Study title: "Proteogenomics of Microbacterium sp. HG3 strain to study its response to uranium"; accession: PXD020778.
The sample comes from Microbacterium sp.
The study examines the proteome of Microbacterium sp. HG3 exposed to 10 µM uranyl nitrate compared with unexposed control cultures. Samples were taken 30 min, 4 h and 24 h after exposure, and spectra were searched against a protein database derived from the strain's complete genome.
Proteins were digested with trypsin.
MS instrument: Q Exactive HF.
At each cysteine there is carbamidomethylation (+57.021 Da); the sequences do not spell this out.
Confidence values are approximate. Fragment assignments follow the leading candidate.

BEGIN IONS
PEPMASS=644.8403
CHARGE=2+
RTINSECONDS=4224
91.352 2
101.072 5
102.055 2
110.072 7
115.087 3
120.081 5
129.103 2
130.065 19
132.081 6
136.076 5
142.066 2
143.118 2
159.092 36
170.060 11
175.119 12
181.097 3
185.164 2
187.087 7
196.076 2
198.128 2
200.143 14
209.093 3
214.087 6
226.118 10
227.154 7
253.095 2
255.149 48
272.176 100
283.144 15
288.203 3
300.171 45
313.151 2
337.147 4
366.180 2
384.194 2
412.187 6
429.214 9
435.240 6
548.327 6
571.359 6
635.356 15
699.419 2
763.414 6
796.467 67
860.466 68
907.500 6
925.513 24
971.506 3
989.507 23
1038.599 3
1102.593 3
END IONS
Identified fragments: 101.072 is imm Q | 102.055 is imm E | 159.092 is imm W | 175.119 is y1+ | 226.118 is int(PQ) | 272.176 is a2+ | 288.203 is y2+ | 300.171 is b2+ | 313.151 is int(PQS) | 429.214 is b3+ | 435.240 is y3+ | 548.327 is y4+ | 571.359 is y5-CH4SO+ | 635.356 is y5+ | 699.419 is y6-CH4SO+ | 763.414 is y6+ | 796.467 is y7-CH4SO+ | 860.466 is y7+ | 925.513 is y8-CH4SO+ | 971.506 is y8-H2O+ | 989.507 is y8+ | 1038.599 is y9-CH4SO+ | 1102.593 is y9+
Candidates, best first:
  WLEPQSLM(+15.99)LR, probability 0.99
Modified residues: oxidation on M8
Chemical formula: C58H93N15O16S
Mass error: +1.2 ppm
Share of listed intensity explained: 70%
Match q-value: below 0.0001
Order not shown by the fragments: none